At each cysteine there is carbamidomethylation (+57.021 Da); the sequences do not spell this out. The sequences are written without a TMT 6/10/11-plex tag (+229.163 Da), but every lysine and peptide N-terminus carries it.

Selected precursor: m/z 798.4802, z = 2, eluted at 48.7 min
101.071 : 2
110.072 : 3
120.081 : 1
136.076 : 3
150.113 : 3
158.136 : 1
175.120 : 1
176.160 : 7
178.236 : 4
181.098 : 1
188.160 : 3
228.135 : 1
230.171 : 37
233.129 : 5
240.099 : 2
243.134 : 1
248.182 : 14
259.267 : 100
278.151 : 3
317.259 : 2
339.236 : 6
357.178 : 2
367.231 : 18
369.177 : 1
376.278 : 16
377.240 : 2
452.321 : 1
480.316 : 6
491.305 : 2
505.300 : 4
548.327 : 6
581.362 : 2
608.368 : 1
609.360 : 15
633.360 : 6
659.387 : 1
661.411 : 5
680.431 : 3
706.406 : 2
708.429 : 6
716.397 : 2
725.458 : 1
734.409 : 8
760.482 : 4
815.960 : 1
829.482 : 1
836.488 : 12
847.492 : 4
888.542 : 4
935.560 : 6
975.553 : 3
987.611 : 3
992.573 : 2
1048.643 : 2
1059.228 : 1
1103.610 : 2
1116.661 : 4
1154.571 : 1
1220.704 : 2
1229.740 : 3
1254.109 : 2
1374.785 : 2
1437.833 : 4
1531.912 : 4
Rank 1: HIEVQVIGDK - high, 99%
Monoisotopic mass: 1594.9448 Da | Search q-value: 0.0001 | Measured neutral mass: 1594.946 Da
Fragment ions: imm. Q (101.071), imm. H (110.072), whole tag (230.171), a1+ (339.236), internal EVQ (357.178), b1+ (367.231), y1+ (376.278), a2+ (452.321), b2+ (480.316), y2+ (491.305), y3+ (548.327), a3+ (581.362), b3+ (609.360), y4+ (661.411), a4+ (680.431), b4+ (708.429), y5+ (760.482), b5+ (836.488), y6+ (888.542), b6+ (935.560), y7+ (987.611), b7+ (1048.643), y8+ (1116.661), b9+ (1220.704), y9+ (1229.740)

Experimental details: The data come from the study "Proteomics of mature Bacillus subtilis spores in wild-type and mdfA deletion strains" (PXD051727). The biological material was derived from Bacillus subtilis PY79. Experimental condition: strain: PY79; material: mature spores; extract: high pH reversed-phase peptide fraction; fraction: 4. Digestion protease: trypsin. The measurements were made on Orbitrap Fusion.